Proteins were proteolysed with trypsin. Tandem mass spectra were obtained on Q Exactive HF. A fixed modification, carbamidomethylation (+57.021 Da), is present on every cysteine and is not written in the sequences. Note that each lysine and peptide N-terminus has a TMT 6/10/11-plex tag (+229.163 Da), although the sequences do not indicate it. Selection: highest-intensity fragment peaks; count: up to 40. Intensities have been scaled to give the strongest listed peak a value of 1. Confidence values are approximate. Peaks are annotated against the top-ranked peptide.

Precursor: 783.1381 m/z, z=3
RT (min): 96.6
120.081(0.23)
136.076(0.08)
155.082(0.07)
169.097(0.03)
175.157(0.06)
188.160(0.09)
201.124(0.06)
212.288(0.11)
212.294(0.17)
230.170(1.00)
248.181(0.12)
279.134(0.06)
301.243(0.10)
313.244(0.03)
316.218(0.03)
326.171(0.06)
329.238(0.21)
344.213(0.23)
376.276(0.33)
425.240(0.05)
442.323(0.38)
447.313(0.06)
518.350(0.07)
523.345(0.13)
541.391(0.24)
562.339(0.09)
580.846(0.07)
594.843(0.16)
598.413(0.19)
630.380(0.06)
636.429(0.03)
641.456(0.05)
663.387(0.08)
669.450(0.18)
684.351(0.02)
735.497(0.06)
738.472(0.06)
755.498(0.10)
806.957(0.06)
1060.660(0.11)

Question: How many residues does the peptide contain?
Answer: Peptide length = 14 residues.

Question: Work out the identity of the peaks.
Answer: imm(F) 120.081, whole tag 230.170, a1 316.218, internal PLD 326.171, b1 344.213, y1 376.276, internal VPLD 425.240, y2 523.345, b6²⁺ 594.843, y3 636.429, b4 684.351, y4 735.497, b10²⁺ 806.957, y7 1060.660

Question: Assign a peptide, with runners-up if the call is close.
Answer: NPENFKVPLDVIFK
Estimated confidence: 99%

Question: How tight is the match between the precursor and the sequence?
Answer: The m/z should be 783.1379 in theory, so the error is +0.2 ppm.

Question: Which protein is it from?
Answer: Lysosome-associated membrane glycoprotein 2 (Lamp2, P17047), residues 135 to 148.

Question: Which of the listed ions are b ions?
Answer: b1, b4, b6 and b10.